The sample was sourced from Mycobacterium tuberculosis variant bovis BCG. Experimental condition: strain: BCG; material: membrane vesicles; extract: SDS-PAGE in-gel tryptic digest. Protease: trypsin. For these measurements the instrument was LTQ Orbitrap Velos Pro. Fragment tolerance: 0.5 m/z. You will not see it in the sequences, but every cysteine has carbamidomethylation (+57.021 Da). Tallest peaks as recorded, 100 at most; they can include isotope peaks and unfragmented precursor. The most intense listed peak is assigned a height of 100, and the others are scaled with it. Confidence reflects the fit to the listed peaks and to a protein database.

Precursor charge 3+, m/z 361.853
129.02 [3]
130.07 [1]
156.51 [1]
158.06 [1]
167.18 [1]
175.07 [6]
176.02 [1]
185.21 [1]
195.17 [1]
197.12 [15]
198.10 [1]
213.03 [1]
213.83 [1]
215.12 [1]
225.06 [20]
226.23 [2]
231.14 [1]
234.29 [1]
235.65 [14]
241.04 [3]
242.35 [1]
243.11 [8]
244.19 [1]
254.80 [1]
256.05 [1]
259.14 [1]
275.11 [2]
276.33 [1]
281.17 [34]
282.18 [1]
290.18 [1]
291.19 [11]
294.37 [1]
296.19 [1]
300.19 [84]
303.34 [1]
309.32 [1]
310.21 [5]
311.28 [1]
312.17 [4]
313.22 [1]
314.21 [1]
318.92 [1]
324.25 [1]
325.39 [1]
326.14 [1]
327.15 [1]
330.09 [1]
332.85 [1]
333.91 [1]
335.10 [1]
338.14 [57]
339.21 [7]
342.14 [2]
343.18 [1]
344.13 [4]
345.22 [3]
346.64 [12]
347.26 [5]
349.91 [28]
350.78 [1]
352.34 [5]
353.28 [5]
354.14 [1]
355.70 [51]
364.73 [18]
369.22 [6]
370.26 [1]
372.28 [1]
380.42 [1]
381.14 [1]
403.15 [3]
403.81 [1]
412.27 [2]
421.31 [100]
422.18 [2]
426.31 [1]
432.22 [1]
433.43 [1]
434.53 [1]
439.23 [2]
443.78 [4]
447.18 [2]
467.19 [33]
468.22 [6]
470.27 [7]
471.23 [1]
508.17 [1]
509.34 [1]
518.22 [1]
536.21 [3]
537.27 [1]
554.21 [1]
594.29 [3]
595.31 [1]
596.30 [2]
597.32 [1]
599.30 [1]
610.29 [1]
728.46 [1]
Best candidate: EILEETGHR
Probability correct: 99%
Elemental formula: C45H74N14O17 | Matched intensity: 60% | Cleavages seen: 7 of 8 | Source protein: 8-oxo-(d)GTP phosphatase (mutT1, P9WIY3) | Neutral mass: 1082.537 Da | Residues whose order the peaks leave open: E1-I2
Identified fragments: 175.07 [y1 +R], 312.17 [y2 +H], 369.22 [y3 +G], 470.27 [y4 +T], 235.65 [y4^2+], 300.19 [y5^2+ +E], 364.73 [y6^2+ +E], 421.31 [y7^2+ +L], 281.17 [y7^3+], 291.19 [y5-H2O^2+], 412.27 [y7-H2O^2+], 225.06 [b2-H2O], 338.14 [b3-H2O], 243.11 [b2 or b4^2+], 370.26 [y3 13C], 471.23 [y4 13C]